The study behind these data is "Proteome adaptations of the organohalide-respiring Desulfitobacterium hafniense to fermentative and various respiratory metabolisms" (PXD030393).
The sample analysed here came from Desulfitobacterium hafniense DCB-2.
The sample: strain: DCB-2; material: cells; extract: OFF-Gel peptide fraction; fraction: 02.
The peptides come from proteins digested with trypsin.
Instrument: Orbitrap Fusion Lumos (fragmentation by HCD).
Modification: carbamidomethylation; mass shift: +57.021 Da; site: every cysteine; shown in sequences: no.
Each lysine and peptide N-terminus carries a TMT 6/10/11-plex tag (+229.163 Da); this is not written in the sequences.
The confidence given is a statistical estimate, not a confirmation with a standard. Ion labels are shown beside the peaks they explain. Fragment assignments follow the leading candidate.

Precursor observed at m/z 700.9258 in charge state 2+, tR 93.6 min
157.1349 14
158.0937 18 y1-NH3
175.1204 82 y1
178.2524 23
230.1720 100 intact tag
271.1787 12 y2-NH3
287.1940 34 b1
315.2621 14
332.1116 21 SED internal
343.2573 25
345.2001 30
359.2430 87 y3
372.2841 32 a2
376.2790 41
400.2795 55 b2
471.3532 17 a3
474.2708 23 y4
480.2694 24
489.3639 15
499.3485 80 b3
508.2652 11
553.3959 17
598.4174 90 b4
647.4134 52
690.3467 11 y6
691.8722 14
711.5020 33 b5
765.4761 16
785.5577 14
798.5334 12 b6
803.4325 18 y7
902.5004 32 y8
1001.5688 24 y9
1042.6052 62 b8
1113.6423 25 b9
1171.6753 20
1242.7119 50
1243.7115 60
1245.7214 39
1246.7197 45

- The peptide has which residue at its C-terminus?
  It is arginine (R).

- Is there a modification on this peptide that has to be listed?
  None.

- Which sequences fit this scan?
  GLVVISEDAIR
ID confidence: confident, 99%

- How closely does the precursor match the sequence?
  Computed m/z 700.9192, giving +9.5 ppm error.

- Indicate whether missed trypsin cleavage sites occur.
  No site was missed.